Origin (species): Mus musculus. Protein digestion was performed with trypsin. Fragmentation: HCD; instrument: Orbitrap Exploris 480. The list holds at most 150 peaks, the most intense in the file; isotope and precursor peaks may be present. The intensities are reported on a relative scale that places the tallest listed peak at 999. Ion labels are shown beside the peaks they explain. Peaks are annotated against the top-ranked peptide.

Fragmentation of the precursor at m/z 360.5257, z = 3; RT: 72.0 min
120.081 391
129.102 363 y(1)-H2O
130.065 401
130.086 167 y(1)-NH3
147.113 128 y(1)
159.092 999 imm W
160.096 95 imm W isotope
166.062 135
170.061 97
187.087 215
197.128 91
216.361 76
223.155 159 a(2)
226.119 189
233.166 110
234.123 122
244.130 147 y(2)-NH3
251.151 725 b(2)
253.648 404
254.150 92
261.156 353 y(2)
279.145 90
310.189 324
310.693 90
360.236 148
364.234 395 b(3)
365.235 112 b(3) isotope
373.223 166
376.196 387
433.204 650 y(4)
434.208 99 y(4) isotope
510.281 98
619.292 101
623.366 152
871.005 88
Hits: {"LHIPWGDNK": "99%"}
Modified residues: none; Formula: C50H74N14O13; Calculated monoisotopic mass: 1078.5560 Da; Error: -0.7 ppm; Share of listed intensity explained: 53%; From protein: Guanine nucleotide-binding protein subunit alpha-13 (Gna13, P27601); Species: Mus musculus; Precursor neutral mass: 1078.555 Da; Residues the ladder does not order: L1-H2, P4-W5, G6-D7